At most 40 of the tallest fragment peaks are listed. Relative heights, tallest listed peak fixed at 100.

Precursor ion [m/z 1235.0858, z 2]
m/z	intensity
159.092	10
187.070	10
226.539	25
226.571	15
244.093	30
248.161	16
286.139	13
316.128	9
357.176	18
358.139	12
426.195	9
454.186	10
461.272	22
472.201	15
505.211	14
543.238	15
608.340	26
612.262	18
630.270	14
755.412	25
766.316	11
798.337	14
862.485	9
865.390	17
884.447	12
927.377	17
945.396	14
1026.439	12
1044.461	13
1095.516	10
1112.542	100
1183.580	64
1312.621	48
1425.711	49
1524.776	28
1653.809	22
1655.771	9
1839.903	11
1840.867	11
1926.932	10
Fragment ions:
* 159.092 = Imm-W
* 187.070 = b2
* 244.093 = b3
* 248.161 = y2
* 286.139 = internal-GLD
* 316.128 = internal-WE
* 357.176 = b4
* 454.186 = b5-H2O
* 461.272 = y4
* 472.201 = b5
* 505.211 = internal-PMEF
* 543.238 = b6
* 608.340 = y5
* 612.262 = b7-H2O
* 630.270 = b7
* 755.412 = y6
* 798.337 = b8-H2O
* 884.447 = y7
* 927.377 = b9-H2O
* 945.396 = b9
* 1026.439 = b10-H2O
* 1044.461 = b10
* 1095.516 = y9-NH3
* 1112.542 = y9
* 1183.580 = y10
* 1312.621 = y11
* 1425.711 = y12
* 1524.776 = y13
* 1653.809 = y14
* 1839.903 = y15
* 1926.932 = y16
Leading candidate: DAGLDASWEVLEAPMEFFNVTK (0.99)
Mods: none
Elemental formula: C112H165N25O36S
Mass error: +0.0 ppm
Cleavages seen: 17 of 21
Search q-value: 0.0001
From protein: Glycosyltransferase (Ferpe_0502, H9UAU7)
Residues: 61-82
Residues whose order the peaks leave open: D1-A2, P14-M15, N19-V20, T21-K22

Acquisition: Derived from Fervidobacterium pennivorans DSM 9078. The sample: strain: DSM 9078; genome: CP003260. enzyme=trypsin. The experiment used Orbitrap Exploris 480 as its mass spectrometer.